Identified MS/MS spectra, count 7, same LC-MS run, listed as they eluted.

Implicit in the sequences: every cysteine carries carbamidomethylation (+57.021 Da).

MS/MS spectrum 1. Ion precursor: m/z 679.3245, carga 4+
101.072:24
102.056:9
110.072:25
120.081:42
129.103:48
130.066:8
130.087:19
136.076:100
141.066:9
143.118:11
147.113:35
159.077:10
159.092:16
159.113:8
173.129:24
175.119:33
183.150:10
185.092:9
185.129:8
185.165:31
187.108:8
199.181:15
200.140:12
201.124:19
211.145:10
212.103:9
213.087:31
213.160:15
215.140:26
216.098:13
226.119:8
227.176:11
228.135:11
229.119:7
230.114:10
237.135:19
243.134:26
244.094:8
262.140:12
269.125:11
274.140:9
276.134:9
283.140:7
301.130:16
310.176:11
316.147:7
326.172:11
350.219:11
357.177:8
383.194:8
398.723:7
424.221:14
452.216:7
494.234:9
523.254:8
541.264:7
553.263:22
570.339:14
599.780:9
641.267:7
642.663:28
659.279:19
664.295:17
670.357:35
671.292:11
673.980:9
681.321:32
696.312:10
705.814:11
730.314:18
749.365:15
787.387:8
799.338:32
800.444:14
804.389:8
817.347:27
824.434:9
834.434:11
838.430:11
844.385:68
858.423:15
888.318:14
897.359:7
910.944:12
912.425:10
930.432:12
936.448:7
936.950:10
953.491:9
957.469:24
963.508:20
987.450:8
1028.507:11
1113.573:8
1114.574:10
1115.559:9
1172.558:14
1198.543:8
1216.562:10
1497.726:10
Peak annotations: {"y(1) +K": 147.113, "y(2) +Y": 310.176, "y(3) +N": 424.221, "y(4) +E": 553.263, "y(5) +Q": 681.321, "y(6) +Y": 844.385, "y(7) +L": 957.469, "y(8) +A": 1028.507, "y(10) +GS": 1172.558, "y(13) +PDL": 1497.726, "y(13)^2+": 749.365, "b(2) +YH": 301.130, "b(6)": 659.279, "b(7) +A": 730.314, "b(8) +S": 817.347, "b(9) +L": 930.432, "b(10) +G": 987.450, "b(10)^2+": 494.234, "b(12) +TQ": 1216.562, "y(1)-H2O": 129.103, "y(1)-NH3": 130.087, "y(5)-NH3": 664.295, "y(14)-H2O^2+": 804.389, "b(6)-H2O": 641.267, "b(8)-H2O": 799.338, "b(9)-H2O": 912.425, "b(12)-H2O": 1198.543, "b(12)-H2O^2+": 599.780, "b(14)-H2O^2+": 705.814, "int(GSA)": 216.098, "int(PDL)": 326.172, "int(PDLG)": 383.194, "int(PDLGSA)": 541.264, "imm. Q": 101.072, "imm. E": 102.056, "imm. H": 110.072, "imm. Y": 136.076}
Sequences that fit:
#1 YHGDSVASLGTQPDLGSALYQENYK at M+1 [fairly high]
Theoretical neutral mass: 2712.2667 Da; Share of listed intensity explained: 47%; From protein: Methylcrotonoyl-CoA carboxylase beta chain, mitochondrial (MCCC2, Q9HCC0); Neutral mass: 2713.269 Da (M+1 peak)

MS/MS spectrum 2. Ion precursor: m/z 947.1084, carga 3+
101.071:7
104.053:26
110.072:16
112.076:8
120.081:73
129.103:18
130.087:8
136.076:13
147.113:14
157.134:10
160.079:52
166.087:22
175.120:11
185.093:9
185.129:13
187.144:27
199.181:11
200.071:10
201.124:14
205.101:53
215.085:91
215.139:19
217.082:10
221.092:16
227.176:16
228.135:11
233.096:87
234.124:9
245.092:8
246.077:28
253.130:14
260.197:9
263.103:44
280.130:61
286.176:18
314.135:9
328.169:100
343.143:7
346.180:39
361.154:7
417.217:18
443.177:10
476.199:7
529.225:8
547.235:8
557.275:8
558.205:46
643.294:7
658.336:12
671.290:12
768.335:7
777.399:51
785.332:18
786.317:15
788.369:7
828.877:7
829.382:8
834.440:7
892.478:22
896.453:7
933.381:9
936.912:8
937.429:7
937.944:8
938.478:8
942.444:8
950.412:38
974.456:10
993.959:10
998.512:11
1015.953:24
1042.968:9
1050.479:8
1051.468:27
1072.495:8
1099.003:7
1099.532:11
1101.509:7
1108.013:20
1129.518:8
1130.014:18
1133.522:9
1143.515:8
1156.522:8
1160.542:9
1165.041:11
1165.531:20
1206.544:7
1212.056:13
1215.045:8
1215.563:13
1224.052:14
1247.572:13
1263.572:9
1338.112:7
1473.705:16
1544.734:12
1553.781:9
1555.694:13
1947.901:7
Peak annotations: {"y(1) +F": 166.087, "y(2) +N": 280.130, "y(8)": 950.412, "y(10) +PI": 1160.542, "y(17)": 1947.901, "y(17)^2+": 974.456, "y(22)^2+": 1212.056, "y(23)^2+ +A": 1247.572, "b(2) +MT": 233.096, "b(3) +I": 346.180, "b(4) +A": 417.217, "b(23)^2+": 1224.052, "y(2)-NH3": 263.103, "y(8)-NH3": 933.381, "y(10)-NH3": 1143.515, "b(2)-H2O": 215.085, "b(3)-H2O": 328.169, "b(6)-H2O": 557.275, "b(11)-H2O": 1072.495, "b(23)-H2O^2+": 1215.045, "a(2)": 205.101, "int(IA-CO)": 157.134, "int(PS)": 185.093, "int(IA)": 185.129, "int(TI-CO)": 187.144, "int(VT)": 201.124, "int(TI)": 215.139, "int(TD)": 217.082, "int(IN)": 228.135, "int(TIA)": 286.176, "int(DTP)": 314.135, "int(PSEE)": 443.177, "int(PSEED)": 558.205, "int(PSEEDI)": 671.290, "imm. M": 104.053, "imm. H": 110.072, "imm. F": 120.081}
Sequences that fit:
#1 MTIAGTTDTPTDVTHHPIPSEEDINF [fairly high]
Theoretical neutral mass: 2838.3018 Da; Share of listed intensity explained: 55%; From protein: Glycerol-3-phosphate dehydrogenase, mitochondrial (GPD2, P43304); Neutral mass: 2838.303 Da

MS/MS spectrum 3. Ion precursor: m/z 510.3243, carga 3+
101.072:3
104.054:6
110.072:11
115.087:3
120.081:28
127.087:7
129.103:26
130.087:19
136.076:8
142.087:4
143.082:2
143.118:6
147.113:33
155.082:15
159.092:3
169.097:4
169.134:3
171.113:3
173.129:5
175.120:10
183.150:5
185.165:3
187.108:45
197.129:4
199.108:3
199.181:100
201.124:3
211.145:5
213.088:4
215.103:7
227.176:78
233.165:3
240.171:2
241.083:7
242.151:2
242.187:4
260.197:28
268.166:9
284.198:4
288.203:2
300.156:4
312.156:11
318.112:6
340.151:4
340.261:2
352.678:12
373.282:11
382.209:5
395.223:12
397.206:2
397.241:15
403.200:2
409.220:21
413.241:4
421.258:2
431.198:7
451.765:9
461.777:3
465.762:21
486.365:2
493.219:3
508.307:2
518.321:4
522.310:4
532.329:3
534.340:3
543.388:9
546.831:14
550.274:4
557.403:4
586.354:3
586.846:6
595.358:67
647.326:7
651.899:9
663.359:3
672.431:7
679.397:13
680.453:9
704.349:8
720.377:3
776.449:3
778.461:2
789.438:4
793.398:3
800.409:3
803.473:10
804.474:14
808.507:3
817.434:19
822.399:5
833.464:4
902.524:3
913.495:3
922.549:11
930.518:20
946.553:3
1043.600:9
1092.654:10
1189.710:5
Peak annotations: {"y(1) +K": 147.113, "y(2) +L": 260.197, "y(3) +I": 373.282, "y(4) +I": 486.365, "y(5) +G": 543.388, "y(6) +H": 680.453, "y(7) +Q": 808.507, "y(8) +N": 922.549, "y(8)^2+": 461.777, "y(9)^2+ +L": 518.321, "y(10) +G": 1092.654, "y(10)^2+": 546.831, "y(11) +P": 1189.710, "y(11)^2+": 595.358, "y(11)^3+": 397.241, "y(12)^2+ +L": 651.899, "b(2) +LL": 227.176, "b(3) +L": 340.261, "b(10)": 1043.600, "b(10)^2+": 522.310, "y(1)-H2O": 129.103, "y(1)-NH3": 130.087, "y(2)-H2O": 242.187, "y(11)-NH3^2+": 586.846, "a(2)": 199.181, "int(PG-CO)": 127.087, "int(GL-CO)": 143.118, "int(PG)": 155.082, "int(GL)": 171.113, "int(LP-CO)": 183.150, "int(LP)": 211.145, "int(LPG)": 268.166, "int(GII)": 284.198, "int(PGLN)": 382.209, "int(HGII)": 421.258, "int(PGLNQH)": 647.326, "imm. Q": 101.072, "imm. H": 110.072}
Sequences that fit:
#1 LLLPGLNQHGIILK [high]
Theoretical neutral mass: 1527.9501 Da; Share of listed intensity explained: 57%; From protein: ADP-ribosylation factor-like protein 6-interacting protein 1 (ARL6IP1, Q15041); Neutral mass: 1527.951 Da

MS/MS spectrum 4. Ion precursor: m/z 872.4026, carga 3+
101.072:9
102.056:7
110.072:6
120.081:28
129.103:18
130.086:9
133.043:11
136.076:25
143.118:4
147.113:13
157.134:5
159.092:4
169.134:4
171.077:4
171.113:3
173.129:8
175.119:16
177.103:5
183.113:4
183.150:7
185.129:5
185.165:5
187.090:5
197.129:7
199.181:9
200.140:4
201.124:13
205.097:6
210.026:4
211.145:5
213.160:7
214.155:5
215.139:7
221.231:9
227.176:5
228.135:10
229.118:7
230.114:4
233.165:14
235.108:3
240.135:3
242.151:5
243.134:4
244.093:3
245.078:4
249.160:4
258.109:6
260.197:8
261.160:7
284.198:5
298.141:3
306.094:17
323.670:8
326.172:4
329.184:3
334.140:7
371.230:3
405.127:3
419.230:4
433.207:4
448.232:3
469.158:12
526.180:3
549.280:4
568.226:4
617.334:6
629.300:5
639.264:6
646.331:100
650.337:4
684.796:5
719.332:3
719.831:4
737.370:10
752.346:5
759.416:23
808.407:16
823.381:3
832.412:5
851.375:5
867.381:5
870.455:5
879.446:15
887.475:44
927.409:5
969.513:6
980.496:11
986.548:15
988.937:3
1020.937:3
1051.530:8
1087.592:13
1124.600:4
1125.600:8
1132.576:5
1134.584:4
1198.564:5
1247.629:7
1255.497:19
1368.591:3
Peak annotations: {"y(1) +R": 175.119, "y(3) +SW": 448.232, "y(4) +T": 549.280, "y(5) +P": 646.331, "y(5)^2+": 323.670, "y(6) +I": 759.416, "y(7) +Q": 887.475, "y(8) +V": 986.548, "y(9) +T": 1087.592, "y(10) +C": 1247.629, "b(2) +FI": 261.160, "b(4) +GT": 419.230, "b(8)": 851.375, "b(12)": 1255.497, "b(13) +L": 1368.591, "y(5)-NH3": 629.300, "y(7)-NH3": 870.455, "y(8)-NH3": 969.513, "a(2)": 233.165, "a(8)": 823.381, "int(TVQ)": 329.184, "int(SSDD)": 405.127, "imm. Q": 101.072, "imm. E": 102.056, "imm. F": 120.081, "imm. C(cam)": 133.043, "imm. W": 159.092}
Sequences that fit:
#1 FIGTSTDESSDDLCTVQIPTSWR [high]
Theoretical neutral mass: 2614.1857 Da; Share of listed intensity explained: 44%; From protein: Exportin-7 (XPO7, Q9UIA9); Neutral mass: 2614.186 Da

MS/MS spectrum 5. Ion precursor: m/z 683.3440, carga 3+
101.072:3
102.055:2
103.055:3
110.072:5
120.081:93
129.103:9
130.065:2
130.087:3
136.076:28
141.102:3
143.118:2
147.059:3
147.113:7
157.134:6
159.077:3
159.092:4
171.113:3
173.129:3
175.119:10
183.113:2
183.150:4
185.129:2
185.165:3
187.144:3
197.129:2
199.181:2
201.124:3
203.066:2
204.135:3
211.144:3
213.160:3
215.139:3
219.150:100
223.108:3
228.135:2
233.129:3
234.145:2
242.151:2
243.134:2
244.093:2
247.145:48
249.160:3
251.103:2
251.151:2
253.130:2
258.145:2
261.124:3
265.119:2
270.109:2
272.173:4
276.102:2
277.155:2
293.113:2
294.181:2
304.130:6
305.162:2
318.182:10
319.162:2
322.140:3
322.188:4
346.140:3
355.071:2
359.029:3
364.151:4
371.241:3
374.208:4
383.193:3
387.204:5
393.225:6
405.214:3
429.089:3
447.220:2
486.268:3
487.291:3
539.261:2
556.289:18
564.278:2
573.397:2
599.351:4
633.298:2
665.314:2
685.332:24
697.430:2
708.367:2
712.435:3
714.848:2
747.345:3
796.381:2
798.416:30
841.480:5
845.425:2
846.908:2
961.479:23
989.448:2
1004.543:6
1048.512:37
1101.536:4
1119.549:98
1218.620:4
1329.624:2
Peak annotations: {"y(1) +R": 175.119, "y(2) +F": 322.188, "y(3) +A": 393.225, "y(4) +Y": 556.289, "y(5) +E": 685.332, "y(6) +L": 798.416, "y(7) +Y": 961.479, "y(8) +S": 1048.512, "y(9) +A": 1119.549, "y(10) +V": 1218.620, "y(2)-NH3": 305.162, "y(4)-NH3": 539.261, "y(9)-H2O": 1101.536, "b(5)-H2O": 665.314, "int(VA-CO)": 143.118, "int(AS)": 159.077, "int(VA)": 171.113, "int(LE-CO)": 215.139, "int(FV-CO)": 219.150, "int(SY-CO)": 223.108, "int(LE)": 243.134, "int(FV)": 247.145, "int(YL-CO)": 249.160, "int(SY)": 251.103, "int(VAS)": 258.145, "int(EY-CO)": 265.119, "int(YL)": 277.155, "int(EY)": 293.113, "int(ASY-H2O)": 304.130, "int(FVA)": 318.182, "int(ASY)": 322.140, "int(EYA-H2O)": 346.140, "int(EYA)": 364.151, "int(FVAS)": 405.214, "imm. E": 102.055, "imm. H": 110.072, "imm. F": 120.081, "imm. Y": 136.076}
Sequences that fit:
#1 (+42.01)-EFHARFVASYLEYAFR [fairly high]
Theoretical neutral mass: 2046.9952 Da; Share of listed intensity explained: 77%; From protein: Target of EGR1 protein 1 (TOE1, Q96GM8); Neutral mass: 2047.010 Da

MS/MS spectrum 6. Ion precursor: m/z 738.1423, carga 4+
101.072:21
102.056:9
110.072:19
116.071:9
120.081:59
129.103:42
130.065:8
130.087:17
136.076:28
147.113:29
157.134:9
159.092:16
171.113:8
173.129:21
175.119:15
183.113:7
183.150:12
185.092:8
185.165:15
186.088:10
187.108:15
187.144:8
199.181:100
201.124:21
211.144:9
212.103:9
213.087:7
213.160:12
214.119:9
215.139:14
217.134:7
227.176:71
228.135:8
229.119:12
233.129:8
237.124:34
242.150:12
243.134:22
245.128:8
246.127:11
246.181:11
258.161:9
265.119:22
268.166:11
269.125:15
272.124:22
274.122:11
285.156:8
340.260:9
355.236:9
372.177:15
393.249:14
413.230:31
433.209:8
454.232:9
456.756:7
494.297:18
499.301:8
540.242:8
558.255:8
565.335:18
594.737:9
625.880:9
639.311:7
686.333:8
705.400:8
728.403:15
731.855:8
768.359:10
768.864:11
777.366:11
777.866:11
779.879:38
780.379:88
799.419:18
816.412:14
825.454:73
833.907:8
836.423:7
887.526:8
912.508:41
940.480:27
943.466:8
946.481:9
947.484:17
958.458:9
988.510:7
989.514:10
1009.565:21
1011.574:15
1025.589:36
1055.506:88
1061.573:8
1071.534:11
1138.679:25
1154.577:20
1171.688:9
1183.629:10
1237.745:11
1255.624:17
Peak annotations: {"y(1) +K": 147.113, "y(2) +V": 246.181, "y(3) +F": 393.249, "y(4) +T": 494.297, "y(5) +A": 565.335, "y(6) +Y": 728.403, "y(7) +P": 825.454, "y(7)^2+": 413.230, "y(8) +D": 940.480, "y(9) +D": 1055.506, "y(10) +V": 1154.577, "y(11) +T": 1255.624, "b(2) +II": 227.176, "b(3) +L": 340.260, "b(8)": 912.508, "b(8)^2+": 456.756, "b(9) +I": 1025.589, "b(10) +L": 1138.679, "b(11) +V": 1237.745, "b(13)^2+ +GD": 705.400, "y(1)-H2O": 129.103, "y(1)-NH3": 130.087, "a(2)": 199.181, "int(TV-CO)": 173.129, "int(TV-H2O)": 183.113, "int(DP-CO)": 185.092, "int(LV-CO)": 185.165, "int(GQ)": 186.088, "int(TV)": 201.124, "int(DP)": 213.087, "int(LV)": 213.160, "int(LE-CO)": 215.139, "int(LE)": 243.134, "int(VGD)": 272.124, "int(VGQ)": 285.156, "int(LEE)": 372.177, "int(PYAT)": 433.209, "imm. Q": 101.072, "imm. E": 102.056, "imm. F": 120.081, "imm. Y": 136.076}
Sequences that fit:
#1 IILEEGKEILVGDVGQTVDDPYATFVK at M+1 [fairly high]
Theoretical neutral mass: 2947.5430 Da; Share of listed intensity explained: 58%; From protein: Cofilin-1 (CFL1, P23528); Neutral mass: 2948.540 Da (M+1 peak)

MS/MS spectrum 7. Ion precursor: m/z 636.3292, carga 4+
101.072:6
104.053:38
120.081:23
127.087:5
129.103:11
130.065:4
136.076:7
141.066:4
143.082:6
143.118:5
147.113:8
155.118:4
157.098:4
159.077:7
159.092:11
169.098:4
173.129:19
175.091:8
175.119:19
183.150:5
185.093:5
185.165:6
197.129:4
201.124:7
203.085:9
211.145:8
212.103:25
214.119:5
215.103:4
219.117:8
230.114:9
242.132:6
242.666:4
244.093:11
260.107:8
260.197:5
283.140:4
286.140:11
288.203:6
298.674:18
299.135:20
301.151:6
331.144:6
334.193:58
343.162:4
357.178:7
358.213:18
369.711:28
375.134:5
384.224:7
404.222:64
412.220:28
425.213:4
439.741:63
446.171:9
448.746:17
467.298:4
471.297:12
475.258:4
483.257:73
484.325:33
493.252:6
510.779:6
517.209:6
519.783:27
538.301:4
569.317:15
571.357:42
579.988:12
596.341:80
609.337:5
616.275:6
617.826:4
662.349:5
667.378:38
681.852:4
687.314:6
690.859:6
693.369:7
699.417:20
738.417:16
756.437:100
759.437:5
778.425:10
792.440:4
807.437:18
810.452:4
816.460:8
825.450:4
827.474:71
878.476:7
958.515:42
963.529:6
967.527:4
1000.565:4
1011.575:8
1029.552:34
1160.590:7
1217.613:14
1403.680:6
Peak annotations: {"y(1) +R": 175.119, "y(2) +L": 288.203, "y(4) +PV": 484.325, "y(4)^2+": 242.666, "y(5) +S": 571.357, "y(6) +Q": 699.417, "y(7) +G": 756.437, "y(8) +A": 827.474, "y(9) +M": 958.515, "y(10) +A": 1029.552, "y(11) +M": 1160.590, "y(12) +G": 1217.613, "y(14) +DA": 1403.680, "y(4)-NH3": 467.298, "y(8)-NH3": 810.452, "a(2)": 159.077, "int(AAS-H2O)": 212.103, "int(AAA)": 214.119, "int(AAS)": 230.114, "int(DAG)": 244.093, "int(AGM)": 260.107, "int(AVD)": 286.140, "int(AASA)": 301.151, "int(AGMA)": 331.144, "int(VDAG)": 343.162, "int(AAVD)": 357.178, "int(DAGM)": 375.134, "int(QSPV)": 412.220, "imm. Q": 101.072, "imm. M": 104.053}
Sequences that fit:
#1 (+42.01)-SGNLALAASAAAVDAGMAMAGQSPVLR [fairly high]
Theoretical neutral mass: 2541.2679 Da; Share of listed intensity explained: 39%; From protein: Polypyrimidine tract-binding protein 1 (PTBP1, P26599); Neutral mass: 2541.288 Da

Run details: Sampled organism(s): Homo sapiens. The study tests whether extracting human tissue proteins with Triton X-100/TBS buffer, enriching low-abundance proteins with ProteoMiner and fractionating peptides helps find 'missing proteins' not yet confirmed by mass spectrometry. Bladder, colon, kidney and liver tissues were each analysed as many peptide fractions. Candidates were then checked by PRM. Frag. method: HCD.